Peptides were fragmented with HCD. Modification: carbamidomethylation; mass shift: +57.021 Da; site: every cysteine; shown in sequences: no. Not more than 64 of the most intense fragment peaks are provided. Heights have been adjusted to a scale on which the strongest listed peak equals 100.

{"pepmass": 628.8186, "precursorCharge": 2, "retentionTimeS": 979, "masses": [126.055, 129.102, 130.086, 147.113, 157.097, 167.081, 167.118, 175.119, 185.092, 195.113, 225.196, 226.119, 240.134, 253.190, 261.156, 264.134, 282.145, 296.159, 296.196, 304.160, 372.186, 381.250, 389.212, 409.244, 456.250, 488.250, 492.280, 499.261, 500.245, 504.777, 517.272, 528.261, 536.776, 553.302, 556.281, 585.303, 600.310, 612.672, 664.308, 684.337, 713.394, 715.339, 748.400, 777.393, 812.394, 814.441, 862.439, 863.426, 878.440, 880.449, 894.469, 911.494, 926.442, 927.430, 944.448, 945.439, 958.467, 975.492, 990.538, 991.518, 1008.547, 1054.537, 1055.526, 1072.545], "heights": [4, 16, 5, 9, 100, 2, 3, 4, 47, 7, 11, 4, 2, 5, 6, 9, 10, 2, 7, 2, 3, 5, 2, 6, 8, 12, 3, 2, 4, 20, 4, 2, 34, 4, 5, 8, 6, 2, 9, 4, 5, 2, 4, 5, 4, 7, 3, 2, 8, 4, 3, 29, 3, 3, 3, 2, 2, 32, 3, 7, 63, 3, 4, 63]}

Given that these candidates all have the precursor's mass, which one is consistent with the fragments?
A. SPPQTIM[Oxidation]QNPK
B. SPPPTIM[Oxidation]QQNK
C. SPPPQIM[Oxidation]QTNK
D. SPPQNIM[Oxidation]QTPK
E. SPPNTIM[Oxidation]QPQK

B fits best. A count of matched b and y ions gives 8 for A, 14 for B, 10 for C, 8 for D and 8 for E.

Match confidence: 0.99
Fragment assignments:
147.113 y1
261.156 y2
389.212 y3
517.272 y4
664.308 y5
777.393 y6
878.440 y7
975.492 y8
488.250 y8++
1072.545 y9
536.776 y9++
585.303 y10++
185.092 b2
282.145 b3
129.102 y1-H2O
130.086 y1-NH3
372.186 y3-NH3
499.261 y4-H2O
500.245 y4-NH3
600.310 y5-CH4SO
713.394 y6-CH4SO
814.441 y7-CH4SO
911.494 y8-CH4SO
958.467 y8-NH3
456.250 y8-CH4SO++
1008.547 y9-CH4SO
1054.537 y9-H2O
1055.526 y9-NH3
504.777 y9-CH4SO++
528.261 y9-NH3++
553.302 y10-CH4SO++
167.081 b2-H2O
264.134 b3-H2O
157.097 a2
167.118 internal PP-CO
195.113 internal PP
296.159 internal PPT
409.244 internal PPTI
556.281 internal PPTIM[Oxidation]
684.337 internal PPTIM[Oxidation]Q
715.339 internal PTIM[Oxidation]QQ